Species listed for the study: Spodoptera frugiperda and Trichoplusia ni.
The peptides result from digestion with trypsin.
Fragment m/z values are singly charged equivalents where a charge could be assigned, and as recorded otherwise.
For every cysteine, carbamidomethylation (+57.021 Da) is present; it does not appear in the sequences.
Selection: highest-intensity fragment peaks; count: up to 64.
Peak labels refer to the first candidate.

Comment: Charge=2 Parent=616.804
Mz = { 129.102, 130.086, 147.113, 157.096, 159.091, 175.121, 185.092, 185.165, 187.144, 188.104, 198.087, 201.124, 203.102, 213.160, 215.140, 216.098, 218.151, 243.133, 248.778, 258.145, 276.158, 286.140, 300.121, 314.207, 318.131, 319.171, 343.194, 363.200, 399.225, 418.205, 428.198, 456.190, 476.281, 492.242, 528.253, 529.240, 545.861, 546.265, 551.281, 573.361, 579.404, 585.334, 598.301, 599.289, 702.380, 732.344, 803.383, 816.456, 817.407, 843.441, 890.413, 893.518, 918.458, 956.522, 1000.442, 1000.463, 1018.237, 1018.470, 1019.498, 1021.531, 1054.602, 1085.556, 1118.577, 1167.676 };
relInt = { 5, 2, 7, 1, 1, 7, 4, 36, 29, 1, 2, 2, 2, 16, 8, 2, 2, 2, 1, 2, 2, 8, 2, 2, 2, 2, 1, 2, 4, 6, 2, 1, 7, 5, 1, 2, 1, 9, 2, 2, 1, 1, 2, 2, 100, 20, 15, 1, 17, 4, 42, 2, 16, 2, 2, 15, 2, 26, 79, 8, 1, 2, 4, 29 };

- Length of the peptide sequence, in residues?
  Peptide length = 10 residues.

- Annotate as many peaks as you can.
  y1 (175.121) | y3 (418.205) | y4 (546.265) | y5 (732.344) | y6 (803.383) | y7 (890.413) | y8 (1018.470) | b2 (215.140) | y4-H2O (528.253) | y4-NH3 (529.240) | y8-H2O (1000.463) | a2 (187.144) | imm. W (159.091)

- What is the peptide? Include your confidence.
  TLQSAWQNER - 99%

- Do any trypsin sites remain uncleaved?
  No, none.

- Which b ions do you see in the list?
  b2.